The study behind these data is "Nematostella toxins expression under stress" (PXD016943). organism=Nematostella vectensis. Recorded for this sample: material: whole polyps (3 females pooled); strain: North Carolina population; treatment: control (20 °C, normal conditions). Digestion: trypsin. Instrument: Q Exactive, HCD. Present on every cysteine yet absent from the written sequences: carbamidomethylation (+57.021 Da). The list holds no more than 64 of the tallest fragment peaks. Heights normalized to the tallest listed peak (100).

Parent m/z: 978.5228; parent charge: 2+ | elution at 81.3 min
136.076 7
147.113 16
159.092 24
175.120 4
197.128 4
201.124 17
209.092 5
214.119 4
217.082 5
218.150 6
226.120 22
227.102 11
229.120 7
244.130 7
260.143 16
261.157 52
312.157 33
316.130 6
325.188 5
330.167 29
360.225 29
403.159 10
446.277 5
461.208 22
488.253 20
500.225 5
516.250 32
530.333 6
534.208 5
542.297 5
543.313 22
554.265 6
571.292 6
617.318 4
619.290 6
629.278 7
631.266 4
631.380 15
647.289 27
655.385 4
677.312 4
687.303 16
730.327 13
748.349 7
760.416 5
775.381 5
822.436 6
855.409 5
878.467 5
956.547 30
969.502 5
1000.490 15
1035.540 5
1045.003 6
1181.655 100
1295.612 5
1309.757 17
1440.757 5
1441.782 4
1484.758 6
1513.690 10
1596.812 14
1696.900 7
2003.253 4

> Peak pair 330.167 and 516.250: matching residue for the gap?
The spacing comes out at 186.083. That corresponds to tryptophan (W), residue mass 186.079.

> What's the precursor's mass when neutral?
Evaluating 2 × (m/z − 1.00728) gives 1955.031 Da.

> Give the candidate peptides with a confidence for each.
LSEWMKPQPVETGIVNK
Confidence: 99%

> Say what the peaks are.
y1 = 147.11 | y2 = 261.16 | y3 = 360.23 | y5 = 530.33 | y6 = 631.38 | y7 = 760.42 | y9 = 956.55 | y11 = 1181.66 | y12 = 1309.76 | y12 2+ = 655.39 | y15 2+ = 878.47 | b2 = 201.12 | b3 = 330.17 | b4 = 516.25 | b5 = 647.29 | b6 = 775.38 | b8 = 1000.49 | b14 = 1596.81 | y2-NH3 = 244.13 | b3-H2O = 312.16 | b5-H2O = 629.28 | b7-NH3 = 855.41 | a4 = 488.25 | a5 = 619.29 | prec-H2O 2+ = 969.50 | internal PV = 197.13 | internal VN = 214.12 | internal SE = 217.08 | internal PQ = 226.12 | internal VE = 229.12 | internal MK = 260.14 | internal EW = 316.13 | internal QPV = 325.19 | internal SEWM = 534.21 | Imm-W = 159.09

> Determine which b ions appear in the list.
b2, b3, b4, b5, b6, b8 and b14.